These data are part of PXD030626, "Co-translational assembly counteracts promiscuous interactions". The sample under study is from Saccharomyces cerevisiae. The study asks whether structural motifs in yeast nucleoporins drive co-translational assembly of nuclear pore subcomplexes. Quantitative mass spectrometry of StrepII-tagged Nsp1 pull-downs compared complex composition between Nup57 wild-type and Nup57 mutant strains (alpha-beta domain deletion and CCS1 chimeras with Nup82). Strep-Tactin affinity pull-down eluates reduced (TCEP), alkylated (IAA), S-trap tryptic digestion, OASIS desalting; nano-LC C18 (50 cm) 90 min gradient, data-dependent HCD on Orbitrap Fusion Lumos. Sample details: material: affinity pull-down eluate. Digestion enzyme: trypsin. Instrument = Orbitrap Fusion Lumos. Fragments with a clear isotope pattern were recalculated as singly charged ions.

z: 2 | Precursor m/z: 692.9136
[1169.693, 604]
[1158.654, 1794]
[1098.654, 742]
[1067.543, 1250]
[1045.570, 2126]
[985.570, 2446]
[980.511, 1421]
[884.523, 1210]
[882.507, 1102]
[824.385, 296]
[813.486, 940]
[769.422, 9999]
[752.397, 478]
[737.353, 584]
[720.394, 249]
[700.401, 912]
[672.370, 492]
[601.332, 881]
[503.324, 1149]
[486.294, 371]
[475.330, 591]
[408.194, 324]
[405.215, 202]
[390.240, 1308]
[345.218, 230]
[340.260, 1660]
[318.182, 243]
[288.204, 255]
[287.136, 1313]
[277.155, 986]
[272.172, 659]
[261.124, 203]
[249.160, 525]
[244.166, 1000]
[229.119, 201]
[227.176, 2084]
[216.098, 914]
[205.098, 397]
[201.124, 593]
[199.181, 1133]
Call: IIIYIPPTGELR 99%
Modified residues: none
Theoretical neutral mass: 1383.8126 Da
Share of listed intensity explained: 59%
Cleavages seen: 6 of 11
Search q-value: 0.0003
Taxon: Saccharomyces cerevisiae
Residues the ladder does not order: P7-E10, L11-R12
Ion assignments: 199.181 a2, 227.176 b2, 249.160 internal IY-CO, 277.155 internal IY, 288.204 y2, 340.260 b3, 390.240 internal IIY, 475.330 a4, 503.324 b4, 672.370 y6, 752.397 y7-NH3, 769.422 y7, 882.507 y8, 1045.570 y9, 1158.654 y10